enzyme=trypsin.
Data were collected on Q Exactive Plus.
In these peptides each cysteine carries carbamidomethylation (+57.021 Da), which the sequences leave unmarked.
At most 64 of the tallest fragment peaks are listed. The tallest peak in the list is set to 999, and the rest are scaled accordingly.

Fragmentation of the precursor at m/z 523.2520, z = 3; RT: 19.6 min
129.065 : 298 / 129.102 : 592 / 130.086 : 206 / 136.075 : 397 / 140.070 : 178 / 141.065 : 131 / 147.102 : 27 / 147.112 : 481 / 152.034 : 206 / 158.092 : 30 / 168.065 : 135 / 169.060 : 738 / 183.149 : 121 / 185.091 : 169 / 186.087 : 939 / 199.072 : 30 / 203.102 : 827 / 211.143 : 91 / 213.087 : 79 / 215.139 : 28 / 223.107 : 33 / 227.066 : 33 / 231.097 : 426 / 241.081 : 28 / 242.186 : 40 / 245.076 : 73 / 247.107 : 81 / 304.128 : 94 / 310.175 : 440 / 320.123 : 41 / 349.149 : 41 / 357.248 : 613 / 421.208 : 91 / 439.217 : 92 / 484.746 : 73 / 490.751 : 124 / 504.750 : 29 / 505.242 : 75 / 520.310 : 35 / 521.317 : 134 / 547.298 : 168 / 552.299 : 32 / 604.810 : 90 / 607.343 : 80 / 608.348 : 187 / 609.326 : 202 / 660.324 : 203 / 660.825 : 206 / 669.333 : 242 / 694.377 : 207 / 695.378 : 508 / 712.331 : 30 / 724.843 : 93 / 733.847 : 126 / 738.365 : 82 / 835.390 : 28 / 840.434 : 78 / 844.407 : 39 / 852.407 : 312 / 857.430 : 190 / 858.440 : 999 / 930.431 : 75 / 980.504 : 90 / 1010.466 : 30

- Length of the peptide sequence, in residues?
  13 residues long.

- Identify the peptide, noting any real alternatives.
  TEEDLKNEGIEYK, 0.99

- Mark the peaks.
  {"147.112": "y1", "310.175": "y2", "439.217": "y3", "552.299": "y4", "609.326": "y5", "738.365": "y6", "852.407": "y7", "980.504": "y8", "490.751": "y8 2+", "547.298": "y9 2+", "604.810": "y10 2+", "669.333": "y11 2+", "733.847": "y12 2+", "231.097": "b2", "129.102": "y1-H2O", "130.086": "y1-NH3", "421.208": "y3-H2O", "835.390": "y7-NH3", "660.324": "y11-H2O 2+", "660.825": "y11-NH3 2+", "724.843": "y12-H2O 2+", "213.087": "b2-H2O", "203.102": "a2", "136.075": "imm. Y"}
Probably mixed in: GQYSSYPIK, charge 2, m/z 521.76; its peaks: b2 186.087, b3 349.149, y3 357.248, y4 520.310, y5 607.343, y6 694.377